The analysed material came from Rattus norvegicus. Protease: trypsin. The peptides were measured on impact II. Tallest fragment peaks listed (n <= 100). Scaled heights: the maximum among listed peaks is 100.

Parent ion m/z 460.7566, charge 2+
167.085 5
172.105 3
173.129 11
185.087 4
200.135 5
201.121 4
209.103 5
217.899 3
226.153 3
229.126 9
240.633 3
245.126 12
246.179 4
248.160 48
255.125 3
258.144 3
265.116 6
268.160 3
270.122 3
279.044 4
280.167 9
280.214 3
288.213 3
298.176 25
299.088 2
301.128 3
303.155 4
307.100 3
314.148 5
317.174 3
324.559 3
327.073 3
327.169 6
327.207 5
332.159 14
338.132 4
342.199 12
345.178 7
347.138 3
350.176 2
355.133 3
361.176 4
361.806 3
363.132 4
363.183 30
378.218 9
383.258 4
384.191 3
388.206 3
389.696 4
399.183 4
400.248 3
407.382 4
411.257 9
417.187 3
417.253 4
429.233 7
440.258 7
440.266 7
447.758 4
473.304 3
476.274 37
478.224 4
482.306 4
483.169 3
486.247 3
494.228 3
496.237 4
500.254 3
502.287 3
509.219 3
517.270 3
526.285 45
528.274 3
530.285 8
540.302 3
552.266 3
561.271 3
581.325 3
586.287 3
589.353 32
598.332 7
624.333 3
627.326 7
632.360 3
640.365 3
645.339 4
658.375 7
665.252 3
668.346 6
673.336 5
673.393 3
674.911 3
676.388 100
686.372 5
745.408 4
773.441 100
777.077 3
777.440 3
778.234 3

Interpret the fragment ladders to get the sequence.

With m/z 460.7566 and charge 2+, the precursor has a neutral mass of 919.499 Da.

y ions in order from the C-terminus, measured from water plus a proton (19.018):
y2 248.160: +229.142 = possibly K + T (order not shown)
y3 363.183: +115.023 = D
y4 476.274: +113.091 = L/I
y5 589.353: +113.079 = L/I
y6 676.388: +87.035 = S
y7 773.441: +97.053 = P
Final y -> MH+: 147.06 = F

The b series is read from the N-terminus and starts from a proton (1.007):
b2 245.126: +244.119 = possibly F + P, or L/I + M (order not shown)
b3 332.159: +87.033 = S

These singly charged ions give only part of the sequence: FPSLLD{229.142}. Leu and Ile weigh the same, so both are written L.

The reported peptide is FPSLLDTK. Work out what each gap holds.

Gap 229.142 -> TK (229.143)
Peptide mass: 919.501 Da (calculated).

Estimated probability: 0.99
Peak labels: 173.129 is internal SL-CO, 201.121 is internal SL, 245.126 is b2, 248.160 is y2, 280.167 is internal PSL-H2O, 298.176 is internal PSL, 314.148 is b3-H2O, 332.159 is b3, 342.199 is internal LLD, 345.178 is y3-H2O, 363.183 is y3, 378.218 is y7-H2O++, 411.257 is internal PSLL, 429.233 is internal SLLD, 476.274 is y4, 526.285 is internal PSLLD, 589.353 is y5, 658.375 is y6-H2O, 676.388 is y6, 773.441 is y7